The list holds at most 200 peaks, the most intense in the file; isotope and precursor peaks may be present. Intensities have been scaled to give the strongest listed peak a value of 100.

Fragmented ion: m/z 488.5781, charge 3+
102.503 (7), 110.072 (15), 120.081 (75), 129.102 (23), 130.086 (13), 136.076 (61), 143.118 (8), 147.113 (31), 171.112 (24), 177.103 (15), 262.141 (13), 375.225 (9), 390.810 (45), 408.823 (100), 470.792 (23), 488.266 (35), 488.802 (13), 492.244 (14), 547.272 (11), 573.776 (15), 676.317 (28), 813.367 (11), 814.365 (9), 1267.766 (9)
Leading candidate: LGFYGLHEGDLDK
Confidence: 99%
Calculated monoisotopic mass: 1462.7092 Da; Intensity explained: 59%; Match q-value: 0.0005; Neutral mass: 1462.712 Da
Annotated peaks: 147.113: y1, 262.141: y2, 375.225: y3, 547.272: y5, 676.317: y6, 813.367: y7, 492.244: y9++, 573.776: y10++, 171.112: b2, 129.102: y1-H2O, 130.086: y1-NH3, 143.118: a2, 110.072: imm. H, 120.081: imm. F, 136.076: imm. Y, 814.365: y7 isotope

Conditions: Derived from Xenopus laevis. The proteins underwent trypsin digestion. For these measurements the instrument was Q Exactive Plus.